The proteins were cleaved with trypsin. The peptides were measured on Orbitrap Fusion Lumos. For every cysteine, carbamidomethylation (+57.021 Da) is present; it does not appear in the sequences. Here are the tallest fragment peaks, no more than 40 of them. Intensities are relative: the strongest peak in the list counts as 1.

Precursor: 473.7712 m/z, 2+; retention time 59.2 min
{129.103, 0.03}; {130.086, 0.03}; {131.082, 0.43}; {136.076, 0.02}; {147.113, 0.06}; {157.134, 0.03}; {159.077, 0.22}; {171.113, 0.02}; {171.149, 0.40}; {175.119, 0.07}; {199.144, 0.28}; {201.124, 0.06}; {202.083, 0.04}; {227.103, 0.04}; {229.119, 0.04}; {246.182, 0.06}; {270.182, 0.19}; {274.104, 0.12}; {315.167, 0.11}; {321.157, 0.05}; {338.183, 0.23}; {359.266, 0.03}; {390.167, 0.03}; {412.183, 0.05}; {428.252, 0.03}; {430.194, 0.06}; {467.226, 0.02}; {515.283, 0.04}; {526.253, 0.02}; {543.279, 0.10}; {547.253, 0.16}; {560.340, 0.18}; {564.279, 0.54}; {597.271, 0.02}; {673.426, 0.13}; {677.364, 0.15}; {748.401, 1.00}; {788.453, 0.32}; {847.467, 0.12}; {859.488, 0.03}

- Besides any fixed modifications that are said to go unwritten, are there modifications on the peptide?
  None.

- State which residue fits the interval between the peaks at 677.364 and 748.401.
  Gap: 71.037 | Match: alanine (A) | Residue mass: 71.037

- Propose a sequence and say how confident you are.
  VVALPEYR 99%

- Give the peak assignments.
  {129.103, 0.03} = unknown; {130.086, 0.03} = unknown; {131.082, 0.43} = unknown; {136.076, 0.02} = immonium Y; {147.113, 0.06} = unknown; {157.134, 0.03} = unknown; {159.077, 0.22} = unknown; {171.113, 0.02} = int. VA; {171.149, 0.40} = a2; {175.119, 0.07} = y1; {199.144, 0.28} = b2; {201.124, 0.06} = unknown; {202.083, 0.04} = unknown; {227.103, 0.04} = int. PE; {229.119, 0.04} = unknown; {246.182, 0.06} = unknown; {270.182, 0.19} = b3; {274.104, 0.12} = unknown; {315.167, 0.11} = unknown; {321.157, 0.05} = y2-17; {338.183, 0.23} = y2; {359.266, 0.03} = unknown; {390.167, 0.03} = int. PEY; {412.183, 0.05} = unknown; {428.252, 0.03} = unknown; {430.194, 0.06} = unknown; {467.226, 0.02} = y3; {515.283, 0.04} = unknown; {526.253, 0.02} = unknown; {543.279, 0.10} = unknown; {547.253, 0.16} = y4-17; {560.340, 0.18} = unknown; {564.279, 0.54} = y4; {597.271, 0.02} = unknown; {673.426, 0.13} = unknown; {677.364, 0.15} = y5; {748.401, 1.00} = y6; {788.453, 0.32} = unknown; {847.467, 0.12} = y7; {859.488, 0.03} = unknown

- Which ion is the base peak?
  The ion y6 accounts for m/z 748.401: the last 6 residues (ALPEYR), charge 1+.

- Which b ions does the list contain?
  b2 and b3.

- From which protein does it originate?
  Alcohol dehydrogenase-like N-terminal domain-containing protein (g.38489, A0A1B6GXR9, Cuerna arida), residues 78 to 85; number of other genes with the same peptide: 2.